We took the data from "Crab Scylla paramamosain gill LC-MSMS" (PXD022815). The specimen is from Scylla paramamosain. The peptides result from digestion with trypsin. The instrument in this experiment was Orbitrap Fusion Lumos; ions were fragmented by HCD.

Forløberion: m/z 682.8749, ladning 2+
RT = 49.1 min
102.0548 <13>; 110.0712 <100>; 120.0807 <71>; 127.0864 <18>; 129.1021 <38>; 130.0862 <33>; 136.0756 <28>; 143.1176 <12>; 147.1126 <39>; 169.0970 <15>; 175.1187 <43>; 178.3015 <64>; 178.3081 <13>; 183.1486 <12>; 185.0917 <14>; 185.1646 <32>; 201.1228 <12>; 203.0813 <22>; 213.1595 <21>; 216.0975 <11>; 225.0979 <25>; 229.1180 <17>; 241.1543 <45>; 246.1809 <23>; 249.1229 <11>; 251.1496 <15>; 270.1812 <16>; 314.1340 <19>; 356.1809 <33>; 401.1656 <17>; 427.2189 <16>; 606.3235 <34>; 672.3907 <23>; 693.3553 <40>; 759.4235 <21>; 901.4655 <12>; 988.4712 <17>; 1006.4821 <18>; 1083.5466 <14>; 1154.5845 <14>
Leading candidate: [Formyl]-VIDLHSPSEIVK - 0.85
Elemental formula: C61H101N15O20; Precursor mass error: +0.4 ppm; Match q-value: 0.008; Source protein: Small ribosomal subunit protein uS10 (O3P69_019778, A0AAW0SXV4); Observed mass: 1363.735 Da
Annotation:
102.0548 <13> Imm-E; 110.0712 <100> Imm-H; 120.0807 <71> unknown; 127.0864 <18> unknown; 129.1021 <38> y1-H2O; 130.0862 <33> y1-NH3; 136.0756 <28> unknown; 143.1176 <12> unknown; 147.1126 <39> y1; 169.0970 <15> unknown; 175.1187 <43> unknown; 178.3015 <64> unknown; 178.3081 <13> unknown; 183.1486 <12> unknown; 185.0917 <14> int. SP; 185.1646 <32> unknown; 201.1228 <12> int. ID-CO; 203.0813 <22> unknown; 213.1595 <21> a2; 216.0975 <11> unknown; 225.0979 <25> int. HS; 229.1180 <17> int. ID; 241.1543 <45> b2; 246.1809 <23> y2; 249.1229 <11> unknown; 251.1496 <15> int. LH; 270.1812 <16> unknown; 314.1340 <19> int. PSE; 356.1809 <33> b3; 401.1656 <17> int. SPSE; 427.2189 <16> int. PSEI; 606.3235 <34> b5; 672.3907 <23> y6; 693.3553 <40> b6; 759.4235 <21> y7; 901.4655 <12> unknown; 988.4712 <17> b9-H2O; 1006.4821 <18> b9; 1083.5466 <14> unknown; 1154.5845 <14> unknown